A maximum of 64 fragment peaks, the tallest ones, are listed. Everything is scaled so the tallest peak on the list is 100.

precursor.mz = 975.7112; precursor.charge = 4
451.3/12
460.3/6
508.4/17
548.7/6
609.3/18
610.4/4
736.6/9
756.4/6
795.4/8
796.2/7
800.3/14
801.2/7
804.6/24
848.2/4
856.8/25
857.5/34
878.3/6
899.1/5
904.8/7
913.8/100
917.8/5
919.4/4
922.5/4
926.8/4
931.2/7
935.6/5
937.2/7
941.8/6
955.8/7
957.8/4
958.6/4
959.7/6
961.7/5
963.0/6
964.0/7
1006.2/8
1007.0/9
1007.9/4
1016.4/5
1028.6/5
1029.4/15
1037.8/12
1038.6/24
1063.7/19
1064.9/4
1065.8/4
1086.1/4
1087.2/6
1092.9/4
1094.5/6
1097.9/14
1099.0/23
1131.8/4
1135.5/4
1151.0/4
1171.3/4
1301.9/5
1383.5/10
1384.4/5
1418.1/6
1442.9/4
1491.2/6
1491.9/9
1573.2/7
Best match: [TMTpro]-DIDHETVVEEQIIGENS[Phospho]PPDYSEYM[Oxidation]TGK[TMTpro] (80%) or [TMTpro]-DIDHETVVEEQIIGENSPPDY[Phospho]SEYM[Oxidation]TGK[TMTpro] (15%)
The peaks do not settle the modification site.
Organism: Mus musculus; Precursor neutral mass: 3898.816 Da
Ions assigned for the leading candidate:
451.3 → y1
460.3 → y5 2+
508.4 → y2
609.3 → y3
610.4 → y3 M+1
736.6 → b10 2+
756.4 → y4
800.3 → b11 2+
804.6 → y11 2+
856.8 → b12 2+
913.8 → b13 2+
919.4 → y5
1007.0 → b15 2+
1029.4 → y15-NH3 2+ or y15-H2O 2+
1037.8 → y15 2+
1063.7 → b16 2+
1094.5 → y16 2+
1097.9 → b17-H3PO4 2+
1135.5 → y7
1151.0 → y17 2+
1383.5 → b21 2+
1491.2 → b23 2+

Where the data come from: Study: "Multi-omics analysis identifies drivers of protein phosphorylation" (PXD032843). Source organism: Mus musculus. Sample conditions: strain: Collaborative Cross strains (mixed in multiplex); material: kidney; treatment: fasted 6 hours; extract: Fe-NTA phosphopeptide enrichment; multiplexed samples: male and female mice of 58 Collaborative Cross strains plus pooled reference. The digestion used Lys-C. Fragmentation mode: CID. Expect fragment mass errors of up to 0.5 m/z.